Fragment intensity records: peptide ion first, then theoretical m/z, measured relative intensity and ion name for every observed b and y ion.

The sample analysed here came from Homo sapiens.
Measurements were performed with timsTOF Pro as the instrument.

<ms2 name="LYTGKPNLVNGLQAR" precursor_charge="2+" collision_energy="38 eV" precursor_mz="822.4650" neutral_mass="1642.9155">
<mz_array>277.155 435.224 544.320 563.319 658.363 660.372 984.559 1081.611 1266.728</mz_array>
<intensity_array>76 62 100 50 15 13 13 13 44</intensity_array>
<ion>"b2" "b4" "y5" "b5" "y6" "b6" "y9" "y10" "y12"</ion>
</ms2>

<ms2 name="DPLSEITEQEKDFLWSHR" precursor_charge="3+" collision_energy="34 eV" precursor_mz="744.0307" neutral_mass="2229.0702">
<mz_array>326.171 399.210 413.203 542.246 544.785 585.289 655.330 673.336 693.325 698.373 756.377 788.381 844.923 845.442 885.420 909.444 952.961 1009.503 1013.479</mz_array>
<intensity_array>65 70 62 12 36 56 29 40 42 15 12 32 99 37 48 35 100 13 12</intensity_array>
<ion>"b3" "y3" "b4" "b5" "y8^2+" "y4" "b6" "y10^2+" "b12^2+" "y5" "b7" "y12^2+" "y13^2+" "y6" "b8" "y14^2+" "y15^2+" "y16^2+" "b9"</ion>
</ms2>

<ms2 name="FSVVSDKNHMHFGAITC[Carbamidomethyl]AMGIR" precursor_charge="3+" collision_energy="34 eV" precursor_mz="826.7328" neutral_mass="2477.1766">
<mz_array>235.108 334.176 345.224 433.245 476.265 496.754 547.302 573.274 635.304 641.803 667.329 707.333 715.338 732.849 743.848 779.367 801.379 808.380 835.909 921.464 922.447 966.448 979.961 992.502 1014.500 1023.477 1049.523 1067.487 1073.011 1122.545 1145.541 1196.591</mz_array>
<intensity_array>72 15 63 52 13 12 100 28 40 63 73 18 46 32 98 12 72 88 84 37 32 37 28 63 12 38 33 93 44 37 48 26</intensity_array>
<ion>"b2" "b3" "y3" "b4" "y4" "y9^2+" "y5" "b10^2+" "b6" "b11^2+" "y12^2+" "y6" "b12^2+" "y13^2+" "b13^2+" "b14^2+" "y14^2+" "y7" "b15^2+" "y8" "y16^2+" "b17^2+" "y17^2+" "y9" "b9" "y18^2+" "y10" "b19^2+" "y19^2+" "y20^2+" "b10" "y11"</ion>
</ms2>

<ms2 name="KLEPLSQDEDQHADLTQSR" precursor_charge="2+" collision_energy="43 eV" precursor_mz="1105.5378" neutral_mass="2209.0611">
<mz_array>468.282 604.341 719.368 796.456 927.464 1155.553 1283.611</mz_array>
<intensity_array>100 38 59 83 89 48 15</intensity_array>
<ion>"b4" "y5" "y6" "b7" "y8" "b10" "b11"</ion>
</ms2>

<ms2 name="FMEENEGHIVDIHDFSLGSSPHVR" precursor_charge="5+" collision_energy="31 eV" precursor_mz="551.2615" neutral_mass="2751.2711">
<mz_array>370.196 408.159 411.246 508.299 543.788 595.331 601.302 651.244 669.831 682.363 707.819 726.373 739.385 833.421 833.862 852.469 939.501 950.912 1007.454 1086.569 1201.596 1338.655</mz_array>
<intensity_array>40 23 100 82 52 23 24 13 30 49 38 78 69 85 41 83 79 29 12 58 49 13</intensity_array>
<ion>"y7^2+" "b3" "y3" "y4" "y10^2+" "y5" "y11^2+" "b5" "y12^2+" "y6" "b12^2+" "y13^2+" "y7" "y15^2+" "b14^2+" "y8" "y9" "b16^2+" "b17^2+" "y10" "y11" "y12"</ion>
</ms2>

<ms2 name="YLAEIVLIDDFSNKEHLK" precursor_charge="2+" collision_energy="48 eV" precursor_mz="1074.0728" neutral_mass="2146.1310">
<mz_array>348.192 477.234 590.318 802.471 1117.564 1232.591 1345.675 1458.759</mz_array>
<intensity_array>100 51 61 54 33 14 77 33</intensity_array>
<ion>"b3" "b4" "b5" "b7" "y9" "y10" "y11" "y12"</ion>
</ms2>

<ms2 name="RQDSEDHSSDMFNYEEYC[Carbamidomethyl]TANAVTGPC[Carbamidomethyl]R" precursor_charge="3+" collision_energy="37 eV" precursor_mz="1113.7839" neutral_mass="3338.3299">
<mz_array>400.194 432.202 489.224 579.226 590.271 616.269 689.340 731.295 760.377 775.302 868.354 874.420 921.355 945.457 952.899 1046.505 1067.408 1236.499 1375.540 1454.575</mz_array>
<intensity_array>65 32 80 34 75 68 32 71 40 65 42 43 17 77 91 18 80 17 75 100</intensity_array>
<ion>"b3" "y3" "y4" "b10^2+" "y5" "b5" "y6" "b6" "y7" "b13^2+" "b7" "y8" "b15^2+" "y9" "y16^2+" "y10" "b17^2+" "y21^2+" "b23^2+" "b25^2+"</ion>
</ms2>

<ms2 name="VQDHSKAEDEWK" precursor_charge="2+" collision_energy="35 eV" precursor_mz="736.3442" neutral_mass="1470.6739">
<mz_array>333.192 567.252 577.262 777.341 905.436 992.468 1010.454 1139.496 1244.554 1325.576</mz_array>
<intensity_array>40 16 100 50 53 39 89 56 39 97</intensity_array>
<ion>"y2" "b5" "y4" "y6" "y7" "y8" "b9" "b10" "y10" "b11"</ion>
</ms2>

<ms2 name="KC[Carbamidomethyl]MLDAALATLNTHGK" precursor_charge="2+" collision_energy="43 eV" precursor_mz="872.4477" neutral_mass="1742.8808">
<mz_array>341.193 420.173 442.241 648.284 669.368 770.416 790.359 841.453 954.537 1025.574</mz_array>
<intensity_array>60 57 56 61 100 26 60 11 60 33</intensity_array>
<ion>"y3" "b3" "y4" "b5" "y6" "y7" "b7" "y8" "y9" "y10"</ion>
</ms2>

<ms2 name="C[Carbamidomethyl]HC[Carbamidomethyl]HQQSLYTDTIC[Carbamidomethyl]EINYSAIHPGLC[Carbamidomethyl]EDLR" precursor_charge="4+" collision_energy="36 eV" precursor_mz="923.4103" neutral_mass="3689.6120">
<mz_array>288.203 362.126 403.197 426.155 469.671 480.234 526.213 548.764 607.745 640.824 658.269 684.340 715.782 765.872 766.306 805.387 822.848 822.894 862.409 879.436 902.864 938.336 943.957 959.461 967.385 1023.927 1023.972 1080.514 1080.948 1131.038 1188.552 1209.604 1214.483 1239.075 1280.642 1320.607</mz_array>
<intensity_array>83 10 41 54 25 41 100 30 66 22 78 36 16 25 92 45 25 10 44 56 73 25 11 30 52 27 82 26 25 55 22 10 41 40 11 10</intensity_array>
<ion>"y2" "b5^2+" "y6^2+" "b6^2+" "b7^2+" "y8^2+" "b8^2+" "y9^2+" "b9^2+" "y11^2+" "b10^2+" "y12^2+" "b11^2+" "y13^2+" "b12^2+" "y6" "b13^2+" "y14^2+" "y7" "y15^2+" "b14^2+" "b7" "y16^2+" "y8" "b15^2+" "b16^2+" "y17^2+" "y18^2+" "b17^2+" "y19^2+" "y20^2+" "y10" "b9" "y21^2+" "y11" "y22^2+"</ion>
</ms2>